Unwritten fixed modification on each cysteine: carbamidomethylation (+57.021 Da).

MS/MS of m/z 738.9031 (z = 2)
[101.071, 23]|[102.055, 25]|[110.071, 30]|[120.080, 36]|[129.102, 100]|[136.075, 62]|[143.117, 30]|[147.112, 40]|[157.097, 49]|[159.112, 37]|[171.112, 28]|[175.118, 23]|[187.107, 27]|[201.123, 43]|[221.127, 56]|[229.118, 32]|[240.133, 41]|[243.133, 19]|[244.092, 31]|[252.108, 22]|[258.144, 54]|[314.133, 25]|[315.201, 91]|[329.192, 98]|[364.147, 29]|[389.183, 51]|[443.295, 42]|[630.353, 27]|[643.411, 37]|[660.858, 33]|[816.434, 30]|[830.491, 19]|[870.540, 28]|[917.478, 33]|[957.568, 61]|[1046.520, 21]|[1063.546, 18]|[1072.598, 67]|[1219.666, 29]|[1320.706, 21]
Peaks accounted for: y1 +K = 147.112 | y3 +PA = 315.201 | y4 +K = 443.295 | y6 +SI = 643.411 | y9 +GGI = 870.540 | y10 +S = 957.568 | y11 +D = 1072.598 | y12 +F = 1219.666 | y13 +T = 1320.706 | y13(2+) = 660.858 | b2 +GV = 157.097 | b3 +T = 258.144 | y2-NH3 = 201.123 | b3-H2O = 240.133 | a2 = 129.102 | int(GI-CO) = 143.117 | int(GI) = 171.112 | int(TFD) = 364.147 | F immonium = 120.080
Hits: {"GVTFDSGGISIKPAK": 0.99}
Formula: C66H109N17O21 | Precursor error: -4.6 ppm | Share of listed intensity explained: 55% | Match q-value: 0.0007 | Protein: Cytosol aminopeptidase (LOC116296827, A0A6P8I6X4) | Position in protein: 298-312 | Order taken from the database: G1-V2, G7-I9, S10-I11, P13-A14

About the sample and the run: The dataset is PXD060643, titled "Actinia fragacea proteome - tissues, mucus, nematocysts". The sample is from Actinia fragacea. Enzymatic digestion was performed using trypsin. Spectra from Q Exactive HF, fragmentation method HCD.